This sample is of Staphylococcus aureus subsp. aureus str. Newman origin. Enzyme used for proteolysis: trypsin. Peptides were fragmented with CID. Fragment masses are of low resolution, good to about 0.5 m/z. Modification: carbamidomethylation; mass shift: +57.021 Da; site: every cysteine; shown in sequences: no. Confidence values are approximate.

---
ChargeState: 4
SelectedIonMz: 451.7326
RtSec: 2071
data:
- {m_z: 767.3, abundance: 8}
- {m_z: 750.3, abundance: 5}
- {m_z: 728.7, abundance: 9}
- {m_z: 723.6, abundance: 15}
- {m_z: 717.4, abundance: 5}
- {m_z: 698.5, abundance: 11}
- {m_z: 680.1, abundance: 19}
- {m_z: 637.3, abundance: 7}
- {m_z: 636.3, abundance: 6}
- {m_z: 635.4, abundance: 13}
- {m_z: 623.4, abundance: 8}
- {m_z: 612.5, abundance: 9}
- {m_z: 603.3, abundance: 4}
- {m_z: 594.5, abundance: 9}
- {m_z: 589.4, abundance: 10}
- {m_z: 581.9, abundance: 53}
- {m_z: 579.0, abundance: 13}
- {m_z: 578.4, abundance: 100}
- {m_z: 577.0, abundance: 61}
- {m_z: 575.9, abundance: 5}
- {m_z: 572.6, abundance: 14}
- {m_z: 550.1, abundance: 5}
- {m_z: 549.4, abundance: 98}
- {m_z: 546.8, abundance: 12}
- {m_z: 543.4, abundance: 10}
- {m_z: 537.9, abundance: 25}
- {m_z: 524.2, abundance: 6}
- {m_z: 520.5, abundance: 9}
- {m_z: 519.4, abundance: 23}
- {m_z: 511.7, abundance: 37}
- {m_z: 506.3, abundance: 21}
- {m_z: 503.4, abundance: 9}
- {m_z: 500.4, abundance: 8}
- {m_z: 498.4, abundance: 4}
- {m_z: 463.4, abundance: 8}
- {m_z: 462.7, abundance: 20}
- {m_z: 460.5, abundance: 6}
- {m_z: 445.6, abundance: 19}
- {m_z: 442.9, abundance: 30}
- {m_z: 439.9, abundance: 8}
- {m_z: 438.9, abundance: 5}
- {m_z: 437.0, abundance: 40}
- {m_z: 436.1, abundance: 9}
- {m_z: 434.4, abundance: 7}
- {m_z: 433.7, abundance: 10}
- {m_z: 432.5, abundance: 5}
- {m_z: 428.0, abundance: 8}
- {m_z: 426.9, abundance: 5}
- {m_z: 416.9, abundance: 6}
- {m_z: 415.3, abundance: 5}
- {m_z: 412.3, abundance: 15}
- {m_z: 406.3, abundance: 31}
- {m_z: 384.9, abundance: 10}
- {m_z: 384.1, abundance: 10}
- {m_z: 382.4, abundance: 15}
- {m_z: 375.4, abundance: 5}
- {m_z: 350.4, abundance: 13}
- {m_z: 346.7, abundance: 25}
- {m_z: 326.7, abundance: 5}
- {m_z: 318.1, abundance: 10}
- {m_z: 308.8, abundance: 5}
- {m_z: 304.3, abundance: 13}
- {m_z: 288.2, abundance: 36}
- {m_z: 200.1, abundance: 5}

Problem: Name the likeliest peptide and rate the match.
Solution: ASLHNEDLIHDRDIR
ID confidence: confident, 99%

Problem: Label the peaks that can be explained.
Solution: 288.2 (y2); 326.7 (b6(2+)); 346.7 (y8(3+)); 384.1 (b7(2+)); 406.3 (y6(2+)); 462.7 (y7(2+)); 511.7 (y12(3+)); 519.4 (y8(2+)); 549.4 (y13(3+)); 577.0 (y9(2+)); 578.4 (y14(3+)); 623.4 (b11(2+)); 698.5 (y11(2+)); 767.3 (b7)

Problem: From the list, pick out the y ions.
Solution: y2, y6, y7, y8, y9, y11, y12, y13 and y14.

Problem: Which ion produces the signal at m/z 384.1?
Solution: You are looking at b7(2+) at m/z 384.1, which corresponds to the first 7 residues (ASLHNED), charge 2+.

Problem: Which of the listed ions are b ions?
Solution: b6, b7 and b11.

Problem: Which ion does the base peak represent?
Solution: Ion y14(3+) is the peak at m/z 578.4: the last 14 residues (SLHNEDLIHDRDIR), charge 3+.